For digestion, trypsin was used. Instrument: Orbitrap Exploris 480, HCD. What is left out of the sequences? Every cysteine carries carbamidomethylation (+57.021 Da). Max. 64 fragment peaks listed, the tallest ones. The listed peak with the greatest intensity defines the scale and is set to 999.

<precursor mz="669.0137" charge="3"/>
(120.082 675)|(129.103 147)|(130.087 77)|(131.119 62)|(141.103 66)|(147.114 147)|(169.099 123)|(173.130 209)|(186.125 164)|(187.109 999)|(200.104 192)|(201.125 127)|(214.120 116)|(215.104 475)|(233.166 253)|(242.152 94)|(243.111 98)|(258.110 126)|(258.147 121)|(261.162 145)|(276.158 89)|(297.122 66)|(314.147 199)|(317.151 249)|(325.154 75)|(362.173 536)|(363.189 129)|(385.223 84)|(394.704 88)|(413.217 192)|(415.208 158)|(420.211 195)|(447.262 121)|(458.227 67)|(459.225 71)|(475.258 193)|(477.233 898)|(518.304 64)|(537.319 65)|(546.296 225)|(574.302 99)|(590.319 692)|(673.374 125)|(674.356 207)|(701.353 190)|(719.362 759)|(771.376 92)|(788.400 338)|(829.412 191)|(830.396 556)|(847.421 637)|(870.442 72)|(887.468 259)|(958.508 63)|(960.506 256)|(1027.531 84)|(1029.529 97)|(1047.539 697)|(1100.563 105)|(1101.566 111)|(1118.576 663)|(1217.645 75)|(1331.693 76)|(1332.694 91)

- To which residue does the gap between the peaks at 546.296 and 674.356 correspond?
  Between the peaks lies a gap of 128.060, matching glutamine (Q), for which the residue mass is 128.059.

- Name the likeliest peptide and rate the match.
  N(deam)VFIAQNVASLQELGGSEK (95%)

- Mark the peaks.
  120.082 (imm(F)), 129.103 (y1-H2O), 130.087 (y1-NH3), 147.114 (y1), 173.130 (int(SL-CO)), 186.125 (int(NV-CO)), 187.109 (a2), 200.104 (int(AQ)), 201.125 (int(SL)), 214.120 (int(NV)), 215.104 (b2), 233.166 (int(FI-CO)), 242.152 (int(LQ)), 243.111 (int(QN)), 258.110 (int(QE)), 258.147 (y2-H2O), 261.162 (int(FI)), 276.158 (y2), 314.147 (int(AQN)), 362.173 (b3), 363.189 (y3), 413.217 (int(AQNV)), 415.208 (y8-H2O²⁺), 420.211 (y4), 447.262 (a4), 458.227 (b4-NH3), 459.225 (y5-H2O), 475.258 (b4), 477.233 (y5), 518.304 (a5), 546.296 (b5), 590.319 (y6), 674.356 (b6), 701.353 (y7-H2O), 719.362 (y7), 771.376 (b7-NH3), 788.400 (b7), 829.412 (y8-H2O), 830.396 (y8-NH3), 847.421 (y8), 870.442 (b8-NH3), 887.468 (b8), 958.508 (b9), 960.506 (y9), 1027.531 (b10-H2O), 1029.529 (y10-H2O), 1047.539 (y10), 1100.563 (y11-H2O), 1101.566 (y11-H2O 13C), 1118.576 (y11), 1217.645 (y12), 1331.693 (y13), 1332.694 (y13 13C)

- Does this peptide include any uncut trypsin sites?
  Count: 0.